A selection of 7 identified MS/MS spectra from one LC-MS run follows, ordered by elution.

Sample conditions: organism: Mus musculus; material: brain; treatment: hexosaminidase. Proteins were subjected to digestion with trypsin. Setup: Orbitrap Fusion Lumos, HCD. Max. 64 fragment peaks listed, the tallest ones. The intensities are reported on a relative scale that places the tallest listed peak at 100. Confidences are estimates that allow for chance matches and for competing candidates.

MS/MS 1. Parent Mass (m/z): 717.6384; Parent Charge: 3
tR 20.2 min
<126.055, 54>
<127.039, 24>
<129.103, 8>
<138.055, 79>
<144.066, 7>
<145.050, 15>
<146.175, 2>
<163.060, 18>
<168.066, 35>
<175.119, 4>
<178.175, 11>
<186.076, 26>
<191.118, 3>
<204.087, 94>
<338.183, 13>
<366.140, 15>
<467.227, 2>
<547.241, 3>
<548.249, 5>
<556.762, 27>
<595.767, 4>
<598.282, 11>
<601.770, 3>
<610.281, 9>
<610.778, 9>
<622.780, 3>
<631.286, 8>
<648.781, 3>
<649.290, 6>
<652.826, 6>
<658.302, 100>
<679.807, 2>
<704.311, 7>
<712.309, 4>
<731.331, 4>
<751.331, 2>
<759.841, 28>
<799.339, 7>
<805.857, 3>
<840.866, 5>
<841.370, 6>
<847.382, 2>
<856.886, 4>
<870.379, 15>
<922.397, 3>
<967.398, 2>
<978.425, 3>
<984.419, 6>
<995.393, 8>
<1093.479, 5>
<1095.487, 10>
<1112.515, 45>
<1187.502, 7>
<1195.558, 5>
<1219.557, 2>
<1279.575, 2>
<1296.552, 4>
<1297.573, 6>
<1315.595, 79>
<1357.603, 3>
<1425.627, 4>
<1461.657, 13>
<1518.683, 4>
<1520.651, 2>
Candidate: KN(+1038.38)ASNMEYR [0.90]
Explained intensity: 68%
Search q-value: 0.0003
Peak identities:
<126.055, 54> n/a
<127.039, 24> n/a
<129.103, 8> n/a
<138.055, 79> HexNAc fragment
<144.066, 7> HexNAc fragment
<145.050, 15> n/a
<146.175, 2> n/a
<163.060, 18> n/a
<168.066, 35> HexNAc-2H2O
<175.119, 4> y1
<178.175, 11> n/a
<186.076, 26> HexNAc-H2O
<191.118, 3> n/a
<204.087, 94> HexNAc
<338.183, 13> y2
<366.140, 15> HexHexNAc
<467.227, 2> y3
<547.241, 3> n/a
<548.249, 5> n/a
<556.762, 27> Y0^2+
<595.767, 4> n/a
<598.282, 11> n/a
<601.770, 3> n/a
<610.281, 9> n/a
<610.778, 9> n/a
<622.780, 3> n/a
<631.286, 8> n/a
<648.781, 3> n/a
<649.290, 6> n/a
<652.826, 6> n/a
<658.302, 100> Y1^2+
<679.807, 2> n/a
<704.311, 7> n/a
<712.309, 4> y5
<731.331, 4> Y1+Fuc^2+
<751.331, 2> n/a
<759.841, 28> Y2^2+
<799.339, 7> y6
<805.857, 3> n/a
<840.866, 5> Y3^2+
<841.370, 6> Y3^2+ M+1
<847.382, 2> n/a
<856.886, 4> n/a
<870.379, 15> y7
<922.397, 3> n/a
<967.398, 2> y8-NH3
<978.425, 3> n/a
<984.419, 6> y8
<995.393, 8> n/a
<1093.479, 5> n/a
<1095.487, 10> n/a
<1112.515, 45> Y0
<1187.502, 7> n/a
<1195.558, 5> n/a
<1219.557, 2> n/a
<1279.575, 2> n/a
<1296.552, 4> n/a
<1297.573, 6> n/a
<1315.595, 79> Y1
<1357.603, 3> n/a
<1425.627, 4> n/a
<1461.657, 13> Y1+Fuc
<1518.683, 4> Y2
<1520.651, 2> n/a

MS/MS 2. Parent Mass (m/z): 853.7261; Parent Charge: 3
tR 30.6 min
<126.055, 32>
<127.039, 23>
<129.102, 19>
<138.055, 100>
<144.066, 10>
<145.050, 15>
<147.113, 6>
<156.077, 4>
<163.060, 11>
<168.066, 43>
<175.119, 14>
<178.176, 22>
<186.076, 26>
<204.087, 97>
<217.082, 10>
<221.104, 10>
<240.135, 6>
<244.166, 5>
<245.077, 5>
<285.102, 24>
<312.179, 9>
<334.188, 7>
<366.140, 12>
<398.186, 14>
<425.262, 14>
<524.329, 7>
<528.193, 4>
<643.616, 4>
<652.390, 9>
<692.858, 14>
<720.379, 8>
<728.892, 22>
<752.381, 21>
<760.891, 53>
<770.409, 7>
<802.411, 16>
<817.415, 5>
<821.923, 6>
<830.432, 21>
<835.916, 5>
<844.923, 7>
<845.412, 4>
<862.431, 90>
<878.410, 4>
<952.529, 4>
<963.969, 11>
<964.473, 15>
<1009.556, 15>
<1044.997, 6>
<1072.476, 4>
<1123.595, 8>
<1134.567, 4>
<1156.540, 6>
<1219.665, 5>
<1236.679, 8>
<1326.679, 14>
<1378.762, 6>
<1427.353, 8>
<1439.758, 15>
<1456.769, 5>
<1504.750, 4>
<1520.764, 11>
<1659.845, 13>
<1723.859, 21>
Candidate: M(+15.99)HINGSNVQVLHR with an N-glycan of about 1038 Da, composition not settled [0.90]
Peak identities:
<126.055, 32> n/a
<127.039, 23> n/a
<129.102, 19> n/a
<138.055, 100> HexNAc fragment
<144.066, 10> HexNAc fragment
<145.050, 15> n/a
<147.113, 6> n/a
<156.077, 4> n/a
<163.060, 11> n/a
<168.066, 43> HexNAc-2H2O
<175.119, 14> y1
<178.176, 22> n/a
<186.076, 26> HexNAc-H2O
<204.087, 97> HexNAc
<217.082, 10> n/a
<221.104, 10> b2-CH4SO
<240.135, 6> n/a
<244.166, 5> n/a
<245.077, 5> n/a
<285.102, 24> b2
<312.179, 9> y2
<334.188, 7> b3-CH4SO
<366.140, 12> HexHexNAc
<398.186, 14> b3
<425.262, 14> y3
<524.329, 7> y4
<528.193, 4> Hex2HexNAc
<643.616, 4> n/a
<652.390, 9> y5
<692.858, 14> n/a
<720.379, 8> n/a
<728.892, 22> n/a
<752.381, 21> n/a
<760.891, 53> Y0^2+
<770.409, 7> n/a
<802.411, 16> n/a
<817.415, 5> n/a
<821.923, 6> n/a
<830.432, 21> n/a
<835.916, 5> n/a
<844.923, 7> n/a
<845.412, 4> n/a
<862.431, 90> Y1^2+
<878.410, 4> n/a
<952.529, 4> y8
<963.969, 11> Y2^2+
<964.473, 15> Y2^2+ M+1
<1009.556, 15> y9
<1044.997, 6> Y3^2+
<1072.476, 4> n/a
<1123.595, 8> y10
<1134.567, 4> n/a
<1156.540, 6> n/a
<1219.665, 5> y11-NH3
<1236.679, 8> y11
<1326.679, 14> n/a
<1378.762, 6> n/a
<1427.353, 8> n/a
<1439.758, 15> n/a
<1456.769, 5> n/a
<1504.750, 4> n/a
<1520.764, 11> Y0
<1659.845, 13> n/a
<1723.859, 21> Y1

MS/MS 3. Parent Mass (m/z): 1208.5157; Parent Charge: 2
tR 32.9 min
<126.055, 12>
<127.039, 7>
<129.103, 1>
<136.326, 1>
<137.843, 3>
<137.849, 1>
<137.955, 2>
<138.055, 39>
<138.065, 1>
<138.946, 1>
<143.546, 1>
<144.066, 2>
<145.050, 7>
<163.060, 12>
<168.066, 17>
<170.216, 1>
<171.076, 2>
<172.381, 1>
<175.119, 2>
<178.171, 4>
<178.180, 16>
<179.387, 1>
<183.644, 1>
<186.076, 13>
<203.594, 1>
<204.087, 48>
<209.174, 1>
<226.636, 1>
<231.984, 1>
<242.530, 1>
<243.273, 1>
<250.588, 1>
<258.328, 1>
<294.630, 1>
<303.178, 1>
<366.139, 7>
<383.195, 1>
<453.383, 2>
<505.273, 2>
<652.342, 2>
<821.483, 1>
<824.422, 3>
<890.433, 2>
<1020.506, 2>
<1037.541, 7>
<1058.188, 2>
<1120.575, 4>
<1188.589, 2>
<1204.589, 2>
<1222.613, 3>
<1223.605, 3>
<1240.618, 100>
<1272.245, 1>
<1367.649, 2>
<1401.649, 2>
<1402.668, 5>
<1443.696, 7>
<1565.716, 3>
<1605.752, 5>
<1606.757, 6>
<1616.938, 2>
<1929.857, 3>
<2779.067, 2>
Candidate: VN(+1378.48)ATFTAASR [0.90]
Explained intensity: 67%
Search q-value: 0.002
Peak identities:
<126.055, 12> n/a
<127.039, 7> n/a
<129.103, 1> n/a
<136.326, 1> n/a
<137.843, 3> n/a
<137.849, 1> n/a
<137.955, 2> n/a
<138.055, 39> HexNAc fragment
<138.065, 1> n/a
<138.946, 1> n/a
<143.546, 1> n/a
<144.066, 2> HexNAc fragment
<145.050, 7> n/a
<163.060, 12> n/a
<168.066, 17> HexNAc-2H2O
<170.216, 1> n/a
<171.076, 2> n/a
<172.381, 1> n/a
<175.119, 2> y1
<178.171, 4> n/a
<178.180, 16> n/a
<179.387, 1> n/a
<183.644, 1> n/a
<186.076, 13> HexNAc-H2O
<203.594, 1> n/a
<204.087, 48> HexNAc
<209.174, 1> n/a
<226.636, 1> n/a
<231.984, 1> n/a
<242.530, 1> n/a
<243.273, 1> n/a
<250.588, 1> n/a
<258.328, 1> n/a
<294.630, 1> n/a
<303.178, 1> n/a
<366.139, 7> HexHexNAc
<383.195, 1> n/a
<453.383, 2> n/a
<505.273, 2> y5
<652.342, 2> y6
<821.483, 1> n/a
<824.422, 3> y8
<890.433, 2> n/a
<1020.506, 2> n/a
<1037.541, 7> Y0
<1058.188, 2> n/a
<1120.575, 4> n/a
<1188.589, 2> n/a
<1204.589, 2> n/a
<1222.613, 3> n/a
<1223.605, 3> n/a
<1240.618, 100> Y1
<1272.245, 1> n/a
<1367.649, 2> n/a
<1401.649, 2> n/a
<1402.668, 5> n/a
<1443.696, 7> Y2
<1565.716, 3> n/a
<1605.752, 5> Y3
<1606.757, 6> Y3 M+1
<1616.938, 2> n/a
<1929.857, 3> Y5
<2779.067, 2> n/a

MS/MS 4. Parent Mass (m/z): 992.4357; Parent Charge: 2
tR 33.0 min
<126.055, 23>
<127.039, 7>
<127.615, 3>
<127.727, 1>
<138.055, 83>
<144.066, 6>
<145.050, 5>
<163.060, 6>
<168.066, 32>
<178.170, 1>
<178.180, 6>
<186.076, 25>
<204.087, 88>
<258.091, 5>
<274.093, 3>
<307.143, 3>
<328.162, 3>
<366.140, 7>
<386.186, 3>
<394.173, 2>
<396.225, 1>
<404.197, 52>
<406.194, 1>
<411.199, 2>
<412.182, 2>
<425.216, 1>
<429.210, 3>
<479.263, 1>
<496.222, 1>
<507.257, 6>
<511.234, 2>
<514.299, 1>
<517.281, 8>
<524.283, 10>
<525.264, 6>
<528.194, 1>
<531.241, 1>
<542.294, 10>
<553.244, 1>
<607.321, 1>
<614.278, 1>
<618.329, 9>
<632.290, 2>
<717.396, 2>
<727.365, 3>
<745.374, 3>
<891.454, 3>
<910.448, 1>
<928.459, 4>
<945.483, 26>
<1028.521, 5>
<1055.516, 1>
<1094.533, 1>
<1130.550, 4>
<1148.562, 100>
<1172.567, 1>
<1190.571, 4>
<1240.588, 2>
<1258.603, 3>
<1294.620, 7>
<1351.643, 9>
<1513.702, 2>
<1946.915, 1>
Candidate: GGN(+1038.38)VTLPC(+57.02)K [0.90]
Explained intensity: 82%
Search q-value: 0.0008
Peak identities:
<126.055, 23> n/a
<127.039, 7> n/a
<127.615, 3> n/a
<127.727, 1> n/a
<138.055, 83> HexNAc fragment
<144.066, 6> HexNAc fragment
<145.050, 5> n/a
<163.060, 6> n/a
<168.066, 32> HexNAc-2H2O
<178.170, 1> n/a
<178.180, 6> n/a
<186.076, 25> HexNAc-H2O
<204.087, 88> HexNAc
<258.091, 5> PC(+57.02) internal
<274.093, 3> n/a
<307.143, 3> y2
<328.162, 3> b4
<366.140, 7> HexHexNAc
<386.186, 3> y3-H2O
<394.173, 2> n/a
<396.225, 1> n/a
<404.197, 52> y3
<406.194, 1> n/a
<411.199, 2> b5-H2O
<412.182, 2> b5-NH3
<425.216, 1> n/a
<429.210, 3> b5
<479.263, 1> n/a
<496.222, 1> n/a
<507.257, 6> n/a
<511.234, 2> n/a
<514.299, 1> a6
<517.281, 8> y4
<524.283, 10> b6-H2O
<525.264, 6> b6-NH3
<528.194, 1> Hex2HexNAc
<531.241, 1> n/a
<542.294, 10> b6
<553.244, 1> n/a
<607.321, 1> n/a
<614.278, 1> n/a
<618.329, 9> y5
<632.290, 2> n/a
<717.396, 2> y6
<727.365, 3> n/a
<745.374, 3> n/a
<891.454, 3> n/a
<910.448, 1> n/a
<928.459, 4> n/a
<945.483, 26> Y0
<1028.521, 5> n/a
<1055.516, 1> n/a
<1094.533, 1> n/a
<1130.550, 4> n/a
<1148.562, 100> Y1
<1172.567, 1> n/a
<1190.571, 4> n/a
<1240.588, 2> n/a
<1258.603, 3> n/a
<1294.620, 7> Y1+Fuc
<1351.643, 9> Y2
<1513.702, 2> Y3
<1946.915, 1> n/a

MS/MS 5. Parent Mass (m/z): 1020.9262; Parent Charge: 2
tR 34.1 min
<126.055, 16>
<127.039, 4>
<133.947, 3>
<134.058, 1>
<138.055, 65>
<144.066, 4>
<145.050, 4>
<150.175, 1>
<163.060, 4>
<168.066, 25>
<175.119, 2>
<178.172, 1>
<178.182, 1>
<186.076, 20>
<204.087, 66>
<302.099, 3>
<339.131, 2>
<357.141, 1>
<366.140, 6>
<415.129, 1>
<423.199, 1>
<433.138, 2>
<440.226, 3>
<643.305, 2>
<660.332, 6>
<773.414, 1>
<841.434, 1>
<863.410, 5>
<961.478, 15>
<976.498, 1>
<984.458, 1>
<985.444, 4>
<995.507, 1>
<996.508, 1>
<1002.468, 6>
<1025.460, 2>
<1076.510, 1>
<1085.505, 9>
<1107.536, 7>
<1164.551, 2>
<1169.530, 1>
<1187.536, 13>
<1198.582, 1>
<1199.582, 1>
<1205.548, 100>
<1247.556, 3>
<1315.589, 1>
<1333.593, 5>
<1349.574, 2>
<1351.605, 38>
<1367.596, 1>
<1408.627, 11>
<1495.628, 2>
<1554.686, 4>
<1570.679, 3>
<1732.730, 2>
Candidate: EDGMLPAN(+1038.38)R [0.90]
Explained intensity: 73%
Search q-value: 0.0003
Peak identities:
<126.055, 16> n/a
<127.039, 4> n/a
<133.947, 3> n/a
<134.058, 1> n/a
<138.055, 65> HexNAc fragment
<144.066, 4> HexNAc fragment
<145.050, 4> n/a
<150.175, 1> n/a
<163.060, 4> n/a
<168.066, 25> HexNAc-2H2O
<175.119, 2> y1
<178.172, 1> n/a
<178.182, 1> n/a
<186.076, 20> HexNAc-H2O
<204.087, 66> HexNAc
<302.099, 3> b3
<339.131, 2> n/a
<357.141, 1> n/a
<366.140, 6> HexHexNAc
<415.129, 1> b4-H2O
<423.199, 1> n/a
<433.138, 2> b4
<440.226, 3> y4-NH3
<643.305, 2> n/a
<660.332, 6> n/a
<773.414, 1> n/a
<841.434, 1> n/a
<863.410, 5> n/a
<961.478, 15> n/a
<976.498, 1> n/a
<984.458, 1> n/a
<985.444, 4> n/a
<995.507, 1> n/a
<996.508, 1> n/a
<1002.468, 6> Y0
<1025.460, 2> n/a
<1076.510, 1> n/a
<1085.505, 9> n/a
<1107.536, 7> n/a
<1164.551, 2> n/a
<1169.530, 1> n/a
<1187.536, 13> n/a
<1198.582, 1> n/a
<1199.582, 1> n/a
<1205.548, 100> Y1
<1247.556, 3> n/a
<1315.589, 1> n/a
<1333.593, 5> n/a
<1349.574, 2> n/a
<1351.605, 38> Y1+Fuc
<1367.596, 1> n/a
<1408.627, 11> Y2
<1495.628, 2> n/a
<1554.686, 4> Y2+Fuc
<1570.679, 3> Y3
<1732.730, 2> Y4

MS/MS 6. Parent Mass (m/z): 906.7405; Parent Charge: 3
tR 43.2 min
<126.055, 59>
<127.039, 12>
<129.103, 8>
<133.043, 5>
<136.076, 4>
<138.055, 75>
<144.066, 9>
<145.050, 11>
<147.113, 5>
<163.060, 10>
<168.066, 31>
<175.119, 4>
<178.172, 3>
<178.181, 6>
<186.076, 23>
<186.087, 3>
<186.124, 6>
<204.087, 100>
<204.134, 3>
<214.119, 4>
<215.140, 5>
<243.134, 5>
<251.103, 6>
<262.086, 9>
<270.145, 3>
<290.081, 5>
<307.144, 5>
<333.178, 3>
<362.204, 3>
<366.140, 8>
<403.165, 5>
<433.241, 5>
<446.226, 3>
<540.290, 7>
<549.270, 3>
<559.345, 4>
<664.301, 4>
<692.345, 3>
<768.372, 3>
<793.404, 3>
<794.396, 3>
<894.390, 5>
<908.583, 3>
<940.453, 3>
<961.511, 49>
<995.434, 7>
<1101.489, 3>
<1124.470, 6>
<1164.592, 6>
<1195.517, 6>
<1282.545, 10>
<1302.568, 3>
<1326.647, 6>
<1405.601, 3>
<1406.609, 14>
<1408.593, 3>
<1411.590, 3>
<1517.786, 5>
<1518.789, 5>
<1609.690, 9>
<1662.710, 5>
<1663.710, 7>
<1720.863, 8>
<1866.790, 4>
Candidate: NVETNNSTVLIEGK with an N-glycan of about 1200 Da, composition not settled [0.90]
Peak identities:
<126.055, 59> n/a
<127.039, 12> n/a
<129.103, 8> y1-H2O
<133.043, 5> n/a
<136.076, 4> n/a
<138.055, 75> HexNAc fragment
<144.066, 9> HexNAc fragment
<145.050, 11> n/a
<147.113, 5> y1
<163.060, 10> n/a
<168.066, 31> HexNAc-2H2O
<175.119, 4> n/a
<178.172, 3> n/a
<178.181, 6> n/a
<186.076, 23> HexNAc-H2O
<186.087, 3> n/a
<186.124, 6> a2
<204.087, 100> HexNAc
<204.134, 3> y2
<214.119, 4> b2
<215.140, 5> IE-CO internal
<243.134, 5> IE internal
<251.103, 6> n/a
<262.086, 9> n/a
<270.145, 3> n/a
<290.081, 5> n/a
<307.144, 5> n/a
<333.178, 3> y3
<362.204, 3> n/a
<366.140, 8> HexHexNAc
<403.165, 5> n/a
<433.241, 5> n/a
<446.226, 3> n/a
<540.290, 7> n/a
<549.270, 3> n/a
<559.345, 4> y5
<664.301, 4> n/a
<692.345, 3> n/a
<768.372, 3> n/a
<793.404, 3> n/a
<794.396, 3> n/a
<894.390, 5> n/a
<908.583, 3> n/a
<940.453, 3> n/a
<961.511, 49> n/a
<995.434, 7> n/a
<1101.489, 3> n/a
<1124.470, 6> n/a
<1164.592, 6> n/a
<1195.517, 6> n/a
<1282.545, 10> n/a
<1302.568, 3> n/a
<1326.647, 6> n/a
<1405.601, 3> n/a
<1406.609, 14> n/a
<1408.593, 3> n/a
<1411.590, 3> n/a
<1517.786, 5> Y0
<1518.789, 5> Y0 M+1
<1609.690, 9> n/a
<1662.710, 5> n/a
<1663.710, 7> n/a
<1720.863, 8> Y1
<1866.790, 4> n/a

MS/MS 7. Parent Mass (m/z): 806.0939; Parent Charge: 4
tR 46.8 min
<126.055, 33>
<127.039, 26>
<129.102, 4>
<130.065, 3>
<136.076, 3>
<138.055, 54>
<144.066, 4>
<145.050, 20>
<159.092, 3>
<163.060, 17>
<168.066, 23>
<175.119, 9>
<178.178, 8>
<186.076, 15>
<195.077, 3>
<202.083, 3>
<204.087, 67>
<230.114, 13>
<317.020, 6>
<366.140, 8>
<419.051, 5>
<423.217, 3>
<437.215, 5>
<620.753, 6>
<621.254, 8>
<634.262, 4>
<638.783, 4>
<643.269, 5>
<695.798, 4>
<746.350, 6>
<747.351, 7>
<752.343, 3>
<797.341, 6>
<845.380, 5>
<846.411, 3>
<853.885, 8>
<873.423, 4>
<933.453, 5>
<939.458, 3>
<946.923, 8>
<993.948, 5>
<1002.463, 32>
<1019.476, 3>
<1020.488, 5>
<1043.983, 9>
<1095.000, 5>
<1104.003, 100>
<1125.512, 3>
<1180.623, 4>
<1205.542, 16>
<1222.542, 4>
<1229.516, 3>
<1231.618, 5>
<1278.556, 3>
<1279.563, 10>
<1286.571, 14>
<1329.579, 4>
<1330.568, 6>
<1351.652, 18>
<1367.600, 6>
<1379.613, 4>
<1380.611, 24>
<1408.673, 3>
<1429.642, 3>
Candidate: GGSLWLN(+1216.42)C(+57.02)STNC(+57.02)PRPER with an M+1 precursor [0.90]
Explained intensity: 52%
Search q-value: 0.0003
Peak identities:
<126.055, 33> n/a
<127.039, 26> n/a
<129.102, 4> n/a
<130.065, 3> n/a
<136.076, 3> n/a
<138.055, 54> HexNAc fragment
<144.066, 4> HexNAc fragment
<145.050, 20> n/a
<159.092, 3> Imm-W
<163.060, 17> n/a
<168.066, 23> HexNAc-2H2O
<175.119, 9> y1
<178.178, 8> n/a
<186.076, 15> HexNAc-H2O
<195.077, 3> n/a
<202.083, 3> b3
<204.087, 67> HexNAc
<230.114, 13> n/a
<317.020, 6> n/a
<366.140, 8> HexHexNAc
<419.051, 5> n/a
<423.217, 3> n/a
<437.215, 5> n/a
<620.753, 6> n/a
<621.254, 8> n/a
<634.262, 4> n/a
<638.783, 4> y10^2+
<643.269, 5> n/a
<695.798, 4> y11^2+
<746.350, 6> n/a
<747.351, 7> n/a
<752.343, 3> y12^2+
<797.341, 6> n/a
<845.380, 5> y13^2+
<846.411, 3> n/a
<853.885, 8> n/a
<873.423, 4> n/a
<933.453, 5> n/a
<939.458, 3> n/a
<946.923, 8> n/a
<993.948, 5> n/a
<1002.463, 32> Y0^2+
<1019.476, 3> n/a
<1020.488, 5> n/a
<1043.983, 9> n/a
<1095.000, 5> n/a
<1104.003, 100> Y1^2+
<1125.512, 3> n/a
<1180.623, 4> n/a
<1205.542, 16> Y2^2+
<1222.542, 4> n/a
<1229.516, 3> n/a
<1231.618, 5> n/a
<1278.556, 3> n/a
<1279.563, 10> n/a
<1286.571, 14> Y3^2+
<1329.579, 4> n/a
<1330.568, 6> n/a
<1351.652, 18> n/a
<1367.600, 6> Y4^2+
<1379.613, 4> n/a
<1380.611, 24> n/a
<1408.673, 3> n/a
<1429.642, 3> n/a